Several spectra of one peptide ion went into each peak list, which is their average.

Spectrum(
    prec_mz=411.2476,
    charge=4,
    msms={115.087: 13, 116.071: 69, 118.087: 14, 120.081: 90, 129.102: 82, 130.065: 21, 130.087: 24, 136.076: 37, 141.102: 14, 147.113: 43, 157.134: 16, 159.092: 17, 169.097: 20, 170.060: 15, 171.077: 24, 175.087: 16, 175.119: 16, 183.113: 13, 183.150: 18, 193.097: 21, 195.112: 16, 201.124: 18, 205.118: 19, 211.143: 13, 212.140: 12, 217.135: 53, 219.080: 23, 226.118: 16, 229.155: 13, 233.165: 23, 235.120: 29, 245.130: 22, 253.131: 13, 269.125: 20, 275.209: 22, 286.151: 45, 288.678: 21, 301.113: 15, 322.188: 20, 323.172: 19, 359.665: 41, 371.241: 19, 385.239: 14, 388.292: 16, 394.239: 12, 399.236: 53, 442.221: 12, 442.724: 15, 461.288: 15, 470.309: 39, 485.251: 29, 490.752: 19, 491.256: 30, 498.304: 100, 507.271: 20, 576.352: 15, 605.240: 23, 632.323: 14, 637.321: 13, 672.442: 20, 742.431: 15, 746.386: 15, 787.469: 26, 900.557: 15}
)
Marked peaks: 120.081 [F immonium]; 129.102 [y1-H2O]; 130.087 [y1-NH3]; 147.113 [y1]; 269.125 [b2-NH3]; 275.209 [y2]; 286.151 [b2]; 301.113 [DGQ internal]; 371.241 [a3]; 388.292 [y3]; 394.239 [y7²⁺]; 399.236 [b3]; 470.309 [a4]; 498.304 [b4]; 672.442 [y6]; 742.431 [b6]; 787.469 [y7]; 900.557 [y8]
Likeliest peptide: ERLVPFLDGQVIKK
Confidence: almost certain
PTMs: none
Share of listed intensity explained: 41%
Protein's organism: Escherichia coli
Order not shown by the fragments: E1-R2, P5-F6, G9-V11

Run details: The biological material was derived from Escherichia coli. Fragmentation by HCD.